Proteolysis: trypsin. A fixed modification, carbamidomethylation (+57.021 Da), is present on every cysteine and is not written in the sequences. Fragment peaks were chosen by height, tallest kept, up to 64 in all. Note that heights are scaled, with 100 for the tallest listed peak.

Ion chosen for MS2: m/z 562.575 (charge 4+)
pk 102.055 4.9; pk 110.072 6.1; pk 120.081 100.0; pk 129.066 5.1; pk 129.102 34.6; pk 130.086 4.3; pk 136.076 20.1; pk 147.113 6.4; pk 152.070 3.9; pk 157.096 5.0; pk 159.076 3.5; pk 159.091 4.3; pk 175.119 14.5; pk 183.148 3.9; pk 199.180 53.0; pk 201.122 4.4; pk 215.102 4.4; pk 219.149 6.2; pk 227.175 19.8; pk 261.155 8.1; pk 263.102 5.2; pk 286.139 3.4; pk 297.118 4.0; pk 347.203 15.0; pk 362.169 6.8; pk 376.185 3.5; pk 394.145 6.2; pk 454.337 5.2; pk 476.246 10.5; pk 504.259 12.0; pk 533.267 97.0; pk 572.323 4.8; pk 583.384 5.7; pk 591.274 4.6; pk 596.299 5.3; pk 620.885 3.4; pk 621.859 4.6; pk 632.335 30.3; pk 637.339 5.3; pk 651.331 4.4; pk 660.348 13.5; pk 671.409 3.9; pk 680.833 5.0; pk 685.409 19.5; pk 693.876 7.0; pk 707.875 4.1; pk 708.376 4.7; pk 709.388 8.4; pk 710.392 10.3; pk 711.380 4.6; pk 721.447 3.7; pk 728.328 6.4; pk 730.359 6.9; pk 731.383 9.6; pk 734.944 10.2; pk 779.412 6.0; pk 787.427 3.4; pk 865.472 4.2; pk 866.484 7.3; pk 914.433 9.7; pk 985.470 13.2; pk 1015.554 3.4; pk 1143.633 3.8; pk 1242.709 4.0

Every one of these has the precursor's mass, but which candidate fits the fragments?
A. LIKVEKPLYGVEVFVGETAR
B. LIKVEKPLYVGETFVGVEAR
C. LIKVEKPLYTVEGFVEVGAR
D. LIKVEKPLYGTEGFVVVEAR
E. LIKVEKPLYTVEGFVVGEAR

The answer is A. Matched b and y ions per candidate: 13 for A, 7 for B, 4 for C, 4 for D and 4 for E.

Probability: 99%
Peak identities: 102.055 = imm(E), 120.081 = imm(F), 129.102 = internal GV-CO, 136.076 = imm(Y), 157.096 = internal GV, 175.119 = y(1)+, 199.180 = a(2)+, 227.175 = b(2)+, 286.139 = internal GVE, 347.203 = y(3)+, 376.185 = internal EVF, 454.337 = b(4)+, 476.246 = y(4)+, 504.259 = y(9)++, 533.267 = y(5)+, 583.384 = b(5)+, 620.885 = b(11)++, 632.335 = y(6)+, 685.409 = b(12)++, 711.380 = y(13)-H2O++, 734.944 = b(13)++, 779.412 = y(7)+